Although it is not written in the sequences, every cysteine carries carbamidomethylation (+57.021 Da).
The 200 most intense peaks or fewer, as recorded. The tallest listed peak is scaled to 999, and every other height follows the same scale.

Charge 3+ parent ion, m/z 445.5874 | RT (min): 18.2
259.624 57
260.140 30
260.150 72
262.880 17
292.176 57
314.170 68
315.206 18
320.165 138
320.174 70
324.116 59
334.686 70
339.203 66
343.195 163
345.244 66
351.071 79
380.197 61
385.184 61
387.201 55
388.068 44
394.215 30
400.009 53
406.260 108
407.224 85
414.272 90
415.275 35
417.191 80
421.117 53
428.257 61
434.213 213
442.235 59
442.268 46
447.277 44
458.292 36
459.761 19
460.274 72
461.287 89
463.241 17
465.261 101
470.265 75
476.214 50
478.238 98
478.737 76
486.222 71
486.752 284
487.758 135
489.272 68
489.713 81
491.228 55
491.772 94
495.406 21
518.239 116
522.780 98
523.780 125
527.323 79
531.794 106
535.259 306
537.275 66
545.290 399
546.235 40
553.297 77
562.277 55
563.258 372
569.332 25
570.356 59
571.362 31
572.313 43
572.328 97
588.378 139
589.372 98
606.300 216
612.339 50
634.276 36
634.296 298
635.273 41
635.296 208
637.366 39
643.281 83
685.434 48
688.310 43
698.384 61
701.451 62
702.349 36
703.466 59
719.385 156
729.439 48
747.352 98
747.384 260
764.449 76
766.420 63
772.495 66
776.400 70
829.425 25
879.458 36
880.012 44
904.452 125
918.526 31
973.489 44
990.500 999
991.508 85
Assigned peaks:
mz,ion
990.500,b(8)
545.290,b(9)^2
563.258,b(4)
634.296,b(5)
486.752,b(8)-H2O^2
747.384,b(6)
606.300,a(5)
434.213,b(3)
635.296,b(5) isotope
343.195,KDV internal
719.385,a(6)
588.378,y(5)
991.508,b(8) isotope
417.191,b(3)-NH3
460.274,y(4)
320.174,b(2)
314.170,EAL internal
345.244,y(3)
772.495,y(7)
701.451,y(6)
570.356,y(5)-H2O
292.176,a(2)
442.268,y(4)-H2O
973.489,b(8)-NH3
546.235,b(4)-NH3
571.362,y(5)-H2O isotope
Putative IDs: {"RYNEALKDVVK": "99%"}
PTMs: none; Chemical formula: C59H99N17O18; Precursor mass error: +3.7 ppm; Cleavages seen: 8 of 10; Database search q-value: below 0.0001; Taxon: Brucella abortus; Stretches of unproven order: R1-Y2, V10-K11

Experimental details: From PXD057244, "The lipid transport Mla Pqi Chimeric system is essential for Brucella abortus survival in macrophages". The material is from Brucella abortus. For digestion, trypsin was used. These spectra were measured on timsTOF Pro.